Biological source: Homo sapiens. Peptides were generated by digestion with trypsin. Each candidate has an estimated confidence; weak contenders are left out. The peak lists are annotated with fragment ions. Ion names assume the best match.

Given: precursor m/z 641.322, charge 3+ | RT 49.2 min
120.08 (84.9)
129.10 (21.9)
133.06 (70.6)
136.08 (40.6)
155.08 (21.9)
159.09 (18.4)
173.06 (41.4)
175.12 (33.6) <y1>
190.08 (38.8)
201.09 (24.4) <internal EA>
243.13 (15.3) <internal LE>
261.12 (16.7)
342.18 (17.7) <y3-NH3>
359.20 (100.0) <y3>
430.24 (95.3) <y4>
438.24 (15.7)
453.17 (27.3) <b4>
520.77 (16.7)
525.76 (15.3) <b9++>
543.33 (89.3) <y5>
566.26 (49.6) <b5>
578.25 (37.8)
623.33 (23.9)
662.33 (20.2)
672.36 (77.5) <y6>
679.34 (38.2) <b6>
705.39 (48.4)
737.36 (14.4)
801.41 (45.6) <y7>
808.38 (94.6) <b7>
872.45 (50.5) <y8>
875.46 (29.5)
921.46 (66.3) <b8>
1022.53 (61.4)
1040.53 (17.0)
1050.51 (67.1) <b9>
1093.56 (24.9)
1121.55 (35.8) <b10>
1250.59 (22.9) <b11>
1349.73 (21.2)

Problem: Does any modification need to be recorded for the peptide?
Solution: None to report.

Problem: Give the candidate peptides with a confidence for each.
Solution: ADEHILELEAEELAPSR, probability 0.99

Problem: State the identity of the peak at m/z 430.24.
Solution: The ion observed at m/z 430.24 is y4. It represents the last 4 residues (APSR), charge 1+.

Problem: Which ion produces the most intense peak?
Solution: What appears at m/z 359.20 is y3, namely the last 3 residues (PSR), charge 1+.

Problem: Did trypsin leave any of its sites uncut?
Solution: Missed sites: 0.